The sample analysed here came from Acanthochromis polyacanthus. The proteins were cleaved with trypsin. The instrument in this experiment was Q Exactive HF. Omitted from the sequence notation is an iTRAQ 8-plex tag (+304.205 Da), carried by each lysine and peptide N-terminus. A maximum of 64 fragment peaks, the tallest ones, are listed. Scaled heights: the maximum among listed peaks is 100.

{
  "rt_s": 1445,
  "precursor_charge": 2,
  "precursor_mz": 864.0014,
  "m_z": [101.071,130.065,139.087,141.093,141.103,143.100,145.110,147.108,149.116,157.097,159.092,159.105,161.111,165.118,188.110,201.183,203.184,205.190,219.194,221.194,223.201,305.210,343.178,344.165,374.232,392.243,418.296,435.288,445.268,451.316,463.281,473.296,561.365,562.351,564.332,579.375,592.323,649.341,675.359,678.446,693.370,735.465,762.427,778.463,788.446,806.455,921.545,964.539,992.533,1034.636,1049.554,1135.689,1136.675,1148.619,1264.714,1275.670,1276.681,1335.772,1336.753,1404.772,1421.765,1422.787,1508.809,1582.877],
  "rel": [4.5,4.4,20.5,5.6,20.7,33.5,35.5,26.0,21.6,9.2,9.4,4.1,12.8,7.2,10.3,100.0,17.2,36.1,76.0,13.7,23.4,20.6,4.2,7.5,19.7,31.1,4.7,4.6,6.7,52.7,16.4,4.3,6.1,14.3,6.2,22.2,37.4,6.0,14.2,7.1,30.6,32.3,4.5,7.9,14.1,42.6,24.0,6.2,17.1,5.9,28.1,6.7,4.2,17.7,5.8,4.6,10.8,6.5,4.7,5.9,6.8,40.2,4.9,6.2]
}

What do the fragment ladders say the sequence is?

At charge 2+, a precursor m/z of 864.0014 gives a neutral mass of 1725.988 Da.

y-ion series, C-terminus onward, starting at 19.018 (water plus a proton):
y1 451.316: +432.298 = K(+304.21)
y2 579.375: +128.059 = Q
y3 678.446: +99.071 = V
y4 735.465: +57.019 = G
y5 921.545: +186.080 = W
y6 1034.636: +113.091 = L/I
y8 1264.714: +230.078 = a gap consistent with E + T
Subtracting the last y ion from MH+: 462.28 = a gap consistent with A + S, or G + T, after taking off the terminal +304.21

b ions: N-terminus first, starting mass one proton (1.007):
b1 392.243: +391.236 = S with the terminal +304.21
b2 463.281: +71.038 = A
b3 592.323: +129.042 = E
b4 693.370: +101.047 = T
b5 806.455: +113.085 = L/I
b6 992.533: +186.078 = W
b7 1049.554: +57.021 = G
b8 1148.619: +99.065 = V
b9 1276.681: +128.062 = Q
Step from the final b ion to the whole peptide (MH+ - H2O): 432.30 = K(+304.21)

Match: SAETLWGVQK, calculated mass 1725.987 Da. The masses do not tell L from I, so that choice is not read from the ladders.

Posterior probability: 99%
Ions assigned: 451.32 [y1+], 579.38 [y2+], 678.45 [y3+], 735.47 [y4+], 921.55 [y5+], 1034.64 [y6+], 1264.71 [y8+], 392.24 [b1+], 463.28 [b2+], 592.32 [b3+], 693.37 [b4+], 806.46 [b5+], 992.53 [b6+], 1049.55 [b7+], 1148.62 [b8+], 1276.68 [b9+], 561.37 [y2-H2O+], 562.35 [y2-NH3+], 445.27 [b2-H2O+], 675.36 [b4-H2O+], 788.45 [b5-H2O+], 435.29 [a2+], 564.33 [a3+], 778.46 [a5+], 964.54 [a6+], 157.10 [int. GV], 343.18 [int. WGV], 101.07 [imm(Q)], 159.09 [imm(W)], 305.21 [tag ion]